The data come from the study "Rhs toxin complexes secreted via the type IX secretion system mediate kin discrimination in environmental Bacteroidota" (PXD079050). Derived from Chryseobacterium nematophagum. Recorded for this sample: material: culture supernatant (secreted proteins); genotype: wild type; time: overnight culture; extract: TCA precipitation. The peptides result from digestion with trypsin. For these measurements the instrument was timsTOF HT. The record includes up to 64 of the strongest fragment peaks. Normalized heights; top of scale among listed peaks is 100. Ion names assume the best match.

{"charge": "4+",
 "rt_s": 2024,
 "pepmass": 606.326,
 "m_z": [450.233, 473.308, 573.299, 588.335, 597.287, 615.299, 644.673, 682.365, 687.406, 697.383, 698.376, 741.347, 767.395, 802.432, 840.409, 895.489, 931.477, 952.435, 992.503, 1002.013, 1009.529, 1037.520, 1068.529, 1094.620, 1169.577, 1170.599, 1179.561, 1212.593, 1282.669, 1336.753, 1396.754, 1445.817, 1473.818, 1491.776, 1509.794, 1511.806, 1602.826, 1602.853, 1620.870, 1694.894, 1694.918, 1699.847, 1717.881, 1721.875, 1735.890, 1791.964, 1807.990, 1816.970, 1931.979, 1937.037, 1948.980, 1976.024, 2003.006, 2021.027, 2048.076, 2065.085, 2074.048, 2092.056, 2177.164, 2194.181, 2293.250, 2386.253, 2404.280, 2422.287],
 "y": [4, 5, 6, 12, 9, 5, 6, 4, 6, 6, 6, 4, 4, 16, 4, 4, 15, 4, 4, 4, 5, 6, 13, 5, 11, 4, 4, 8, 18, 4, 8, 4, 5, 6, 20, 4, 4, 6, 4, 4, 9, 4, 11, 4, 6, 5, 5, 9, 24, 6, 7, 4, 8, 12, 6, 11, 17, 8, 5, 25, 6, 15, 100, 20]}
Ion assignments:
ion	m/z
y5	473.308
y6 +D	588.335
y7 +V	687.406
y8 +D	802.432
y9 +E	931.477
y10 +H	1068.529
y11 +T	1169.577
y12 +L	1282.669
y13++ +I	698.376
y14 +N	1509.794
y16 +GK	1694.918
y17 +L	1807.990
y18 +E	1937.037
y20 +KE	2194.181
y21 +V	2293.250
b5	615.299
b14	1620.870
b15 +D	1735.890
b18 +VDA	2021.027
b19 +A	2092.056
y14-H2O	1491.776
y19-H2O	2048.076
y20-NH3	2177.164
b5-H2O	597.287
b7-H2O	767.395
b8-H2O	895.489
b9-H2O	1009.529
b12-H2O	1336.753
b13-H2O	1473.818
b14-H2O	1602.853
b15-H2O	1717.881
b16-H2O	1816.970
b17-H2O	1931.979
b18-H2O	2003.006
b18-H2O++	1002.013
b19-H2O	2074.048
b19-H2O++	1037.520
precursor	2422.287
Possible peptides:
- EVKEELGKNILTHEDVDAAIAK | 0.99
Mods: none; Share of listed intensity explained: 60%; Cleavages seen: 17 of 21; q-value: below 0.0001; Taxon: Chryseobacterium nematophagum; Measured neutral mass: 2421.275 Da; Order not fixed by the main ion series: K3-E4, G7-K8, I20-K22